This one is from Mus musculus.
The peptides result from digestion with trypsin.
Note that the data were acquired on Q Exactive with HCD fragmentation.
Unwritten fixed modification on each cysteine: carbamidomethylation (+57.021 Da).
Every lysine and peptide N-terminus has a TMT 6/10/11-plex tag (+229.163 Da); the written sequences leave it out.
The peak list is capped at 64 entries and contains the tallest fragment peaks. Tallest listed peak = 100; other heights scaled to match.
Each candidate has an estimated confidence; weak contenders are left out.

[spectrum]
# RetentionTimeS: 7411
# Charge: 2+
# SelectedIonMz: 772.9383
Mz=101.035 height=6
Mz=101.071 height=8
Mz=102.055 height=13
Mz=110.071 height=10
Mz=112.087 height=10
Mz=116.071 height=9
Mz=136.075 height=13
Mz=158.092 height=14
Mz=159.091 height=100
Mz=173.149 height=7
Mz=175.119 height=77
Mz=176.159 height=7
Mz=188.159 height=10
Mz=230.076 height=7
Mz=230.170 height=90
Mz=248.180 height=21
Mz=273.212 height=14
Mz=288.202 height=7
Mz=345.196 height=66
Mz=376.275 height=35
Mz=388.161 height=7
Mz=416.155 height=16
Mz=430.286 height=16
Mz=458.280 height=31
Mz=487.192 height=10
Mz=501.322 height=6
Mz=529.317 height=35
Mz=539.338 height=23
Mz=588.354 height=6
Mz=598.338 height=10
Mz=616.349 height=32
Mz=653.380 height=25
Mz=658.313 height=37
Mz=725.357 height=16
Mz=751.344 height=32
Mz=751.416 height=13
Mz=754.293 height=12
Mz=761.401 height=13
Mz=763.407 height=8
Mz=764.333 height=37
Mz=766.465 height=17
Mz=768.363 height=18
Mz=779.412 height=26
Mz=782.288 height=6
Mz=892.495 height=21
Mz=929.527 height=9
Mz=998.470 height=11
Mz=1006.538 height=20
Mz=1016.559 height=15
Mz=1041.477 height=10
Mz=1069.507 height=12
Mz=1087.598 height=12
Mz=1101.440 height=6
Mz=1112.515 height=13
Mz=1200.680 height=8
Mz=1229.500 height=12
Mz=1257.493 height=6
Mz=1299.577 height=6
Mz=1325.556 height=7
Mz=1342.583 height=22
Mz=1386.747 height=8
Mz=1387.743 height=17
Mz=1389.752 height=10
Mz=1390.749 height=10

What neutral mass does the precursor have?
Using (m/z − 1.00728) × 2, the mass is 1543.862 Da.

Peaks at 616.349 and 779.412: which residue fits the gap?
The distance between the peaks is 163.063, which fits the residue mass of tyrosine (Y), 163.063.

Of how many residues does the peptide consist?
Residue count: 9.

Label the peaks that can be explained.
- imm Y, 136.075
- cleaved tag, 230.170
- b(1), 345.196
- y(1), 376.275
- a(2), 430.286
- b(2), 458.280
- a(3), 501.322
- b(3), 529.317
- y(2), 539.338
- a(4), 588.354
- b(4)-H2O, 598.338
- b(4), 616.349
- y(3), 653.380
- a(5), 751.416
- b(5)-H2O, 761.401
- y(4), 766.465
- b(5), 779.412
- b(6), 892.495
- y(5), 929.527
- b(7), 1006.538
- y(6), 1016.559
- y(7), 1087.598
- y(8), 1200.680

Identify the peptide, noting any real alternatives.
DLASYLNYK (0.99)

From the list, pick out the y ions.
y1, y2, y3, y4, y5, y6, y7 and y8.

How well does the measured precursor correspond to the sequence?
Compared with the calculated m/z (772.9399), the error amounts to -2.0 ppm.